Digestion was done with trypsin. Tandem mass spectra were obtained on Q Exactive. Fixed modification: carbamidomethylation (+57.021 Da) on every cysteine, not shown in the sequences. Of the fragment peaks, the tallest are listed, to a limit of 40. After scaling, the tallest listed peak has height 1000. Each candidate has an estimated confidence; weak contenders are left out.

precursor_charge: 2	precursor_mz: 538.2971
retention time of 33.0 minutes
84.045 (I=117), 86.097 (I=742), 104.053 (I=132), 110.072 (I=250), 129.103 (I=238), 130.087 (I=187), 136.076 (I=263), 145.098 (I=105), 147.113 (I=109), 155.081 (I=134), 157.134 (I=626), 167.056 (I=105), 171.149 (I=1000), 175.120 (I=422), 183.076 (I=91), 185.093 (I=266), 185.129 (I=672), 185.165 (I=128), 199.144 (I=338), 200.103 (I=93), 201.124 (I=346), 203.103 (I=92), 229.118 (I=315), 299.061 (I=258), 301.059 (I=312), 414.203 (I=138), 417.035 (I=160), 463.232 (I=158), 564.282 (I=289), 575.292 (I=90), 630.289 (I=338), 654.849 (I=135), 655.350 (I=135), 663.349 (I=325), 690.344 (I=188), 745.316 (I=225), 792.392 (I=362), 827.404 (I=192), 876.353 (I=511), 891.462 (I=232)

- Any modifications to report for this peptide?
  No modification to report.

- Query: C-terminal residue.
  K, lysine.

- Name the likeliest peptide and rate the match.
  ALVEVTGCVK
How sure: 0.99

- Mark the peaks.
  - y1, 147.113
- y4, 463.232
- y5, 564.282
- y6, 663.349
- y7, 792.392
- y8, 891.462
- b2, 185.129
- y1-H2O, 129.103
- y1-NH3, 130.087
- a2, 157.134
- imm(E-H2O), 84.045
- imm(L/I), 86.097